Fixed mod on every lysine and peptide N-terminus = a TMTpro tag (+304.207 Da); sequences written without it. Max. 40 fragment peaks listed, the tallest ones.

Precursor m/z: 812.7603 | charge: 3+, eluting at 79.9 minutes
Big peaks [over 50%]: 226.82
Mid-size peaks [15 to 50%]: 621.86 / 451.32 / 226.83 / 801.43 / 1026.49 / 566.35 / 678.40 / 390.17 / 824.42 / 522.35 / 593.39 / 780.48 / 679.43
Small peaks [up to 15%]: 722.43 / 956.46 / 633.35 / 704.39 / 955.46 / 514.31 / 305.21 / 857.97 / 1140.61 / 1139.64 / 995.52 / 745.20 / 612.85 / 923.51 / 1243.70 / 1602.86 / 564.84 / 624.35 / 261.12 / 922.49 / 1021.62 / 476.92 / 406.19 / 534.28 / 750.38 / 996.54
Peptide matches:
1. NGFSNMAPYELQTLDK - 99%
Elemental formula: C96[13C]14H172N22[15N]4O33S
Calculated mass: 2435.2652 Da
Share of listed intensity explained: 34%
Cleavages seen: 8 of 15
Source protein: Uncharacterized protein (Bd1593, Q6MMN3)
Position in protein: 181-196
Organism: Bdellovibrio bacteriovorus
Neutral mass: 2435.259 Da
Fragment annotation:
305.21: whole tag
390.17: internal PYE
406.19: internal YEL
451.32: y1
566.35: y2
679.43: y3
780.48: y4
824.42: b5
955.46: b6
956.46: b6 13C
1021.62: y6
1026.49: b7

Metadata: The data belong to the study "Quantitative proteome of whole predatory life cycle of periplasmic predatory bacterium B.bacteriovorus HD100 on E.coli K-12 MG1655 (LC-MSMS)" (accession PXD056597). Material from Bdellovibrio bacteriovorus HD100 was analysed. Sample details: strain: HD100 and K-12 MG1655; material: cell pellet; genotype: wild type; medium: Ca/HEPES buffer. Proteins were digested with trypsin. Measurements were performed with Orbitrap Fusion Lumos as the instrument.